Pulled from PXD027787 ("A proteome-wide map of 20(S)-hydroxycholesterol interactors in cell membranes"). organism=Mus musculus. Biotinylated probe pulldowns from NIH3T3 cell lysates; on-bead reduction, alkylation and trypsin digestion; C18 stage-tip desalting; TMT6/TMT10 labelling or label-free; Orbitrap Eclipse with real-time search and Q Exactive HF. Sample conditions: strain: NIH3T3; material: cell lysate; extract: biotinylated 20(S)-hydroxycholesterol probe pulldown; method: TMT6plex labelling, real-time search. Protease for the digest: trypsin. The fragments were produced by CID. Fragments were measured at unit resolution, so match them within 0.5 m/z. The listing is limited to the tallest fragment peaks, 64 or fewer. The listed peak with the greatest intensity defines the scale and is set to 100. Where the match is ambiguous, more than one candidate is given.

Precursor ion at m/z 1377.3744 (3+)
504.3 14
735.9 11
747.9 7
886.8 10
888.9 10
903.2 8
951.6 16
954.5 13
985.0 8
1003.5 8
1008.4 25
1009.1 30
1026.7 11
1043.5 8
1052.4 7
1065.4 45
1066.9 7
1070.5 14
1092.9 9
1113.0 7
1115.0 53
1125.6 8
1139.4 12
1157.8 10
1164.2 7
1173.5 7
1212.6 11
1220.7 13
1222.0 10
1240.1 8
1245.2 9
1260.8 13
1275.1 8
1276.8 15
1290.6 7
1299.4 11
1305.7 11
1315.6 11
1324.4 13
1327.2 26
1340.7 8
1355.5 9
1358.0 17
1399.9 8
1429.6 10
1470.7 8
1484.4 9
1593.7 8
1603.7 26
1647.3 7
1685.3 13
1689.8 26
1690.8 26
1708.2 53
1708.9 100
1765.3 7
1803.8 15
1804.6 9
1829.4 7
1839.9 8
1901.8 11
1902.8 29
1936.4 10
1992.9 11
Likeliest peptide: (+229.16)-NRPGYGTGYFQYGLPDLVPDPYYIQASTYVQK(+229.16) with an M+1 precursor
Probability: 70%
Fragment assignments:
504.3 14 y2
735.9 11 b11^2+
747.9 7 ?
886.8 10 ?
888.9 10 ?
903.2 8 y13^2+
951.6 16 ?
954.5 13 y6
985.0 8 ?
1003.5 8 ?
1008.4 25 b16^2+
1009.1 30 ?
1026.7 11 ?
1043.5 8 ?
1052.4 7 ?
1065.4 45 b17^2+
1066.9 7 ?
1070.5 14 ?
1092.9 9 ?
1113.0 7 ?
1115.0 53 y17^2+ or b18^2+
1125.6 8 ?
1139.4 12 ?
1157.8 10 ?
1164.2 7 ?
1173.5 7 ?
1212.6 11 ?
1220.7 13 ?
1222.0 10 ?
1240.1 8 y20-17^2+ or y20-18^2+
1245.2 9 ?
1260.8 13 ?
1275.1 8 ?
1276.8 15 ?
1290.6 7 ?
1299.4 11 ?
1305.7 11 ?
1315.6 11 ?
1324.4 13 ?
1327.2 26 ?
1340.7 8 ?
1355.5 9 ?
1358.0 17 ?
1399.9 8 ?
1429.6 10 ?
1470.7 8 b11
1484.4 9 ?
1593.7 8 ?
1603.7 26 ?
1647.3 7 ?
1685.3 13 ?
1689.8 26 y12
1690.8 26 ?
1708.2 53 ?
1708.9 100 ?
1765.3 7 ?
1803.8 15 b14
1804.6 9 ?
1829.4 7 ?
1839.9 8 ?
1901.8 11 y14
1902.8 29 ?
1936.4 10 ?
1992.9 11 ?